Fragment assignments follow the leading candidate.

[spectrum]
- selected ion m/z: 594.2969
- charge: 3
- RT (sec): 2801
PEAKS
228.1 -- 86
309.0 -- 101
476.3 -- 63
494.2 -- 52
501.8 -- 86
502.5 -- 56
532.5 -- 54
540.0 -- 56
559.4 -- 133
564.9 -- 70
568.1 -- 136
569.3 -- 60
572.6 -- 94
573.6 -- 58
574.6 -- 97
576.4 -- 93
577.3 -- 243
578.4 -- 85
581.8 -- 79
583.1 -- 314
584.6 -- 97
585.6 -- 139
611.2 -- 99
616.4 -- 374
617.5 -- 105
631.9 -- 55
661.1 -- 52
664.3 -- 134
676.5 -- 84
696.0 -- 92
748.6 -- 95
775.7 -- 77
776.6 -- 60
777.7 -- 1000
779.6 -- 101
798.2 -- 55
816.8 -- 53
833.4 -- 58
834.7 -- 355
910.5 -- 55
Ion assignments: 228.1 = b2, 309.0 = b5²⁺ or y5²⁺, 501.8 = b8²⁺, 583.1 = y9²⁺ or b9²⁺, 616.4 = y5 or b5, 696.0 = y11²⁺, 777.7 = y12²⁺, 779.6 = y6, 834.7 = y13²⁺
Top candidate: LNYKPQEEYPD[+57.0215]LSK (55%); or LNYKPQEEYPDLSK[+57.0215] (15%); or something else (30%)

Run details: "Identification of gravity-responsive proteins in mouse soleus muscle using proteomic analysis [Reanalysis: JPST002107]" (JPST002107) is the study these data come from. The sample was taken from Mus musculus. Enzymatic digestion was performed using trypsin. Instrument: LTQ Orbitrap Elite, CID. Fragment masses are of low resolution, good to about 0.5 m/z.